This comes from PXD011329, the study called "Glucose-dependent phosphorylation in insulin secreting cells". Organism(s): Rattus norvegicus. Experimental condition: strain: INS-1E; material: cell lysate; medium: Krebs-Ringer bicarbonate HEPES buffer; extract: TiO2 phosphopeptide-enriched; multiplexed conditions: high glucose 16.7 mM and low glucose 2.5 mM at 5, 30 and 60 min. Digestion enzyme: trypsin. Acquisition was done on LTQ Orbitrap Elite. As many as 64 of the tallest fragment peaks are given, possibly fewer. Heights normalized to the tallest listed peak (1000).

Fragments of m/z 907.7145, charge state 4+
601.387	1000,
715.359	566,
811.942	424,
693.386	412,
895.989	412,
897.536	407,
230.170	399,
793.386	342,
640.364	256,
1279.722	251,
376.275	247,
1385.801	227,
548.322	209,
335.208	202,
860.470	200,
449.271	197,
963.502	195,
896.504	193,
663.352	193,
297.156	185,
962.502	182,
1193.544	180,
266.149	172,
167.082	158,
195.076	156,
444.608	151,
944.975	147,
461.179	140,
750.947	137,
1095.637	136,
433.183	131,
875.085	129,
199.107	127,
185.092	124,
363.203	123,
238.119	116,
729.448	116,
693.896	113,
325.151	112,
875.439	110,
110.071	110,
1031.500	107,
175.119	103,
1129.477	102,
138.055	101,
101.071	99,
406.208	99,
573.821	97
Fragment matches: y3 at 601.387, b12-H3PO4++ at 811.942, b9++ at 693.386, b14-H3PO4++ at 895.989, y6 at 897.536, cleaved tag at 230.170, y10++ at 640.364, y10 at 1279.722, y1 at 376.275, y8++ at 548.322, b13-H3PO4++ at 860.470, y6++ at 449.271, internal-PAQ at 297.156, internal-PAP at 266.149, internal-PS-H2O at 167.082, b14++ at 944.975, internal-PS(+79.97)PV at 461.179, y8 at 1095.637, internal-PT at 199.107, internal-PS at 185.092, y4 at 729.448, imm(Q) at 101.071, b6++ at 573.821
Best hit: (+229.16)-TAEEK(+229.16)EPAAPAS(+79.97)PAPS(+79.97)PVPSPTPAQPQK(+229.16) (90%)
Molecular formula: C146[13C]12H256N35[15N]3O54P2; Monoisotopic mass: 3626.8243 Da; Error: +1.3 ppm; Share of listed intensity explained: 59%; Cleavages seen: 9 of 27; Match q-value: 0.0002; Source protein: MAP7 domain-containing protein 1 (Map7d1, A0A8I5ZM56); Protein positions: 533-560; Taxon: Rattus norvegicus; Measured neutral mass: 3626.829 Da